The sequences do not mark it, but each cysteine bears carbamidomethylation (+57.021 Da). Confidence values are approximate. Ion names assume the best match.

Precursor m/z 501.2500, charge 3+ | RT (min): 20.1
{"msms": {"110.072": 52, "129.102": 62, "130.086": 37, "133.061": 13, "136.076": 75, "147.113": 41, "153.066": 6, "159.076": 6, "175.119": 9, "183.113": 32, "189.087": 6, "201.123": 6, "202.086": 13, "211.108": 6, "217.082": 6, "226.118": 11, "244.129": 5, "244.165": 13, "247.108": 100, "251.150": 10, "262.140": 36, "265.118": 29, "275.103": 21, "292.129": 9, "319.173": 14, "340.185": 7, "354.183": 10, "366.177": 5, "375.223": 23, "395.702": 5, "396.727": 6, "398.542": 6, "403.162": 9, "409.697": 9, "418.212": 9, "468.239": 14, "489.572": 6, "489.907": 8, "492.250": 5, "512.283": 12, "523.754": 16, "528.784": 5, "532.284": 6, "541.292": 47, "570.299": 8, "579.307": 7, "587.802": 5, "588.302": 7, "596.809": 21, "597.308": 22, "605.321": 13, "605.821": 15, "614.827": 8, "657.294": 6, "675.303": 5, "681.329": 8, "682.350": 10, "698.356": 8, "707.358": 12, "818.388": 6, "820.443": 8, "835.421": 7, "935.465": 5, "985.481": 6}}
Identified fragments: 110.07 (immonium H), 129.10 (y1-18), 130.09 (y1-17), 136.08 (immonium Y), 147.11 (y1), 244.13 (y2-18), 251.15 (internal-HL), 262.14 (y2), 265.12 (a2), 275.10 (b2-18), 292.13 (internal-YQ), 366.18 (internal-EVH), 375.22 (y3), 403.16 (b3-18), 512.28 (y4), 532.28 (y9-18(2+)), 541.29 (y9(2+)), 596.81 (y10-17(2+)), 597.31 (y10-17(2+) iso1), 605.32 (y10(2+)), 605.82 (y10(2+) iso1)
Rank 1: EYQGQREVHLDK [almost certain]
Modifications: none | Mass error: -2.6 ppm | Intensity explained: 54% | Bonds covered: 6 of 11 | Measured neutral mass: 1500.728 Da | Order taken from the database: E1-Y2, G4-V8

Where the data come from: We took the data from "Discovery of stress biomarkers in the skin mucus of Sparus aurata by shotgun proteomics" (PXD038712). Organism(s): Sparus aurata. Conditions of this sample: material: skin mucus; treatment: hypoxia. Protease: trypsin. Instrument: Q Exactive.